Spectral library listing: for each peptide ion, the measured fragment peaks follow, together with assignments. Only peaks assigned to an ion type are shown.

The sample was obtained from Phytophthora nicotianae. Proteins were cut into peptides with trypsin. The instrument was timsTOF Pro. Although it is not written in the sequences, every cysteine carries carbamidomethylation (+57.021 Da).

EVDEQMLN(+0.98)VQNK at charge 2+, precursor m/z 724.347
389.2150(139) (y3), 455.1840(126) (b4-18), 488.2890(214) (y4), 583.2400(113) (b5-18), 584.2240(195) (b5-17)
603.3130(766) (y5), 610.2780(108) (y10^2), 716.3850(991) (y6), 732.2960(91) (b6), 827.3710(94) (b7-18)
847.4390(742) (y7), 942.3920(83) (b8-18), 975.4960(603) (y8), 1104.5439(356) (y9), 1201.5630(354) (y10-18)
1219.5690(1000) (y10), 1318.6420(118) (y11)
Chance of being right: 98%

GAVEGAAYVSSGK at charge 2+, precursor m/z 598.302
291.1720(11) (y3), 357.1810(18) (b4), 378.2000(109) (y4), 414.1970(14) (b5), 457.2440(26) (a6)
477.2690(97) (y5), 484.7370(13) (y10^2), 485.2370(29) (b6), 525.2650(22) (y11-18^2), 538.2640(13) (b7-18)
640.3340(212) (y6), 711.3700(339) (y7), 719.3370(14) (b8), 782.4080(194) (y8), 818.4050(13) (b9)
839.4270(1000) (y9), 950.4580(89) (y10-18), 968.4720(711) (y10), 1067.5400(156) (y11)
Chance of being right: 99%

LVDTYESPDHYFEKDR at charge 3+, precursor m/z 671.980
328.1890(18) (b3), 411.2270(10) (b4-18), 429.2330(12) (b4), 694.3570(24) (y5), 857.4200(24) (y6)
892.8890(22) (y14-17^2), 994.4740(30) (y7), 1206.5630(72) (y9), 1293.5940(105) (y10), 1404.6260(22) (y11-18)
1585.6960(201) (y12), 1668.7450(21) (y13-18), 1686.7480(237) (y13), 1783.7670(109) (y14-18), 1801.7770(1000) (y14)
1900.8490(202) (y15), 2013.9210(217) (precursor)
Chance of being right: 99%

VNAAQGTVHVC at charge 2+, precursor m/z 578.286
285.1550(176) (b3), 415.1790(67) (y3), 615.2920(124) (y5), 672.3160(1000) (y6), 782.3730(144) (y7-18)
783.3540(503) (y7-17), 800.3740(773) (y7), 861.4160(759) (b9-17), 871.4150(804) (y8), 942.4460(863) (y9)
1056.4960(140) (y10), 1155.5670(695) (precursor)
Chance of being right: 99%